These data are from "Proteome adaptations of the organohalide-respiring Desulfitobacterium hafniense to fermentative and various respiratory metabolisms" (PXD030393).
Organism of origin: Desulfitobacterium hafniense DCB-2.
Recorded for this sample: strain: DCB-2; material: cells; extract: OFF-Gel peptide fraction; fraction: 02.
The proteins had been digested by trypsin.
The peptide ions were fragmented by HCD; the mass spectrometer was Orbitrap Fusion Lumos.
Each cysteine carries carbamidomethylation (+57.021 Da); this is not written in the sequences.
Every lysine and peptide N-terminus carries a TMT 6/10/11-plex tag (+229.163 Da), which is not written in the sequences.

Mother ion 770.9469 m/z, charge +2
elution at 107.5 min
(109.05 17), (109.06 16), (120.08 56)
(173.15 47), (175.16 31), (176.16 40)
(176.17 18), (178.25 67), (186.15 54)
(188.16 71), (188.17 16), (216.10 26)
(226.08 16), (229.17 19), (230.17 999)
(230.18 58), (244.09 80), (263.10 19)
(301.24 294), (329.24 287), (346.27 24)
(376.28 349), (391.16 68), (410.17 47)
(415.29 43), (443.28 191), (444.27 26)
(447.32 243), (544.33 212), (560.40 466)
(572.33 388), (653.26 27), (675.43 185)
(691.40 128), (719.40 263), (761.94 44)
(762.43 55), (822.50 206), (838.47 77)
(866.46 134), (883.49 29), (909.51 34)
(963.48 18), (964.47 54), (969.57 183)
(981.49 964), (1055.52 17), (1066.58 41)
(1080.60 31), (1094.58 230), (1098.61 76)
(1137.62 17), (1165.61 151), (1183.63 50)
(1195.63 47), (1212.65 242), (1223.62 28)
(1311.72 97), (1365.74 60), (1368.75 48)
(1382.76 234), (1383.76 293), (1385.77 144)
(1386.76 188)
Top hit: VNEFFDLAK
P(correct): 99%
PTMs: only the fixed ones
Calculated monoisotopic mass: 1539.8703 Da
Bonds covered: 8 of 8
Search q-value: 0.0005
Species: Desulfitobacterium hafniense
Measured neutral mass: 1539.879 Da
Order not fixed by the main ion series: none
Peak annotations:
(109.05 17) (none), (109.06 16) (none), (120.08 56) (Imm-F)
(173.15 47) (none), (175.16 31) (none), (176.16 40) (none)
(176.17 18) (none), (178.25 67) (none), (186.15 54) (none)
(188.16 71) (none), (188.17 16) (none), (216.10 26) (int. NE-CO)
(226.08 16) (int. NE-H2O), (229.17 19) (none), (230.17 999) (cleaved tag)
(230.18 58) (none), (244.09 80) (int. NE), (263.10 19) (int. FD)
(301.24 294) (a_1), (329.24 287) (b_1), (346.27 24) (none)
(376.28 349) (y_1), (391.16 68) (int. NEF), (410.17 47) (int. FFD)
(415.29 43) (a_2), (443.28 191) (b_2), (444.27 26) (none)
(447.32 243) (y_2), (544.33 212) (a_3), (560.40 466) (y_3)
(572.33 388) (b_3), (653.26 27) (none), (675.43 185) (y_4)
(691.40 128) (a_4), (719.40 263) (b_4), (761.94 44) (p-H2O(2+))
(762.43 55) (p-NH3(2+)), (822.50 206) (y_5), (838.47 77) (a_5)
(866.46 134) (b_5), (883.49 29) (none), (909.51 34) (none)
(963.48 18) (b_6-H2O), (964.47 54) (b_6-NH3), (969.57 183) (y_6)
(981.49 964) (b_6), (1055.52 17) (none), (1066.58 41) (a_7)
(1080.60 31) (y_7-H2O), (1094.58 230) (b_7), (1098.61 76) (y_7)
(1137.62 17) (a_8), (1165.61 151) (b_8), (1183.63 50) (none)
(1195.63 47) (y_8-NH3), (1212.65 242) (y_8), (1223.62 28) (none)
(1311.72 97) (none), (1365.74 60) (none), (1368.75 48) (none)
(1382.76 234) (none), (1383.76 293) (none), (1385.77 144) (none)
(1386.76 188) (none)